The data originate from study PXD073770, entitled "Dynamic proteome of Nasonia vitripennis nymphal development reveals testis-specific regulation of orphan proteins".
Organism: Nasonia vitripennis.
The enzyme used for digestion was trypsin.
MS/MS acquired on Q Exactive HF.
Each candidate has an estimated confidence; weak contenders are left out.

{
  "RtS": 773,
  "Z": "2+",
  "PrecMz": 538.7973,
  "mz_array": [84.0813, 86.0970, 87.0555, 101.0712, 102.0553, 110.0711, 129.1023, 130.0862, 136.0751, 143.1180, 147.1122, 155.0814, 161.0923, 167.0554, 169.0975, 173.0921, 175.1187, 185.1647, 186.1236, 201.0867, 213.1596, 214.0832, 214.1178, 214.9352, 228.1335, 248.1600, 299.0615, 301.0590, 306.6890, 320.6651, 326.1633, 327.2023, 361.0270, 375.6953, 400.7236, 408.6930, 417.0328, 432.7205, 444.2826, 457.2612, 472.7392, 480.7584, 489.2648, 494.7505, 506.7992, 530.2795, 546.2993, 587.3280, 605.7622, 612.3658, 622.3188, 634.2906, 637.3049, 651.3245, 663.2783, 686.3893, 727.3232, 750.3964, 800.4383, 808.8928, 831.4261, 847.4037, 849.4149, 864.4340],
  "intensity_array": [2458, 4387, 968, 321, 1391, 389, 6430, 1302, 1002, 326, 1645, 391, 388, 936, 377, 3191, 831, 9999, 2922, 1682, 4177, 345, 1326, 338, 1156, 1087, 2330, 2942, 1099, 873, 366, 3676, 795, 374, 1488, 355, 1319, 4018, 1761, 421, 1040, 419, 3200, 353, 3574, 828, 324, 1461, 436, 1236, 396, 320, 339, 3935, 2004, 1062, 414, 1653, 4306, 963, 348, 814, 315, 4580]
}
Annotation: 84.08: immonium K-NH3, 86.10: immonium L/I, 87.06: immonium N, 129.10: y1-H2O, 130.09: y1-NH3, 147.11: y1, 185.16: a2, 186.12: int. NV-CO, 213.16: b2, 214.12: int. NV, 228.13: int. LN, 326.16: y5^2, 327.20: b3, 375.70: y6^2, 400.72: y7-CH4SO^2, 432.72: y7^2, 457.26: y8-CH4SO^2, 489.26: y8^2, 506.80: prec-CH4SO^2, 530.28: prec-NH3^2, 587.33: y5-CH4SO, 634.29: y5-NH3, 651.32: y5, 686.39: y6-CH4SO, 750.40: y6, 800.44: y7-CH4SO, 847.40: y7-NH3, 864.43: y7
Candidate: VLNVNSM(+15.99)RK (confidence 99%)
PTMs: oxidation on M7
Molecular formula: C44H81N15O14S
Calculated mass: 1075.5808 Da
Matched intensity: 69%
Backbone bonds with an ion: 5 of 8
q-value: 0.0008
Source protein: m7GpppX diphosphatase (100121865, A0A7M7GFC5)
Organism: Nasonia vitripennis
Observed mass: 1075.580 Da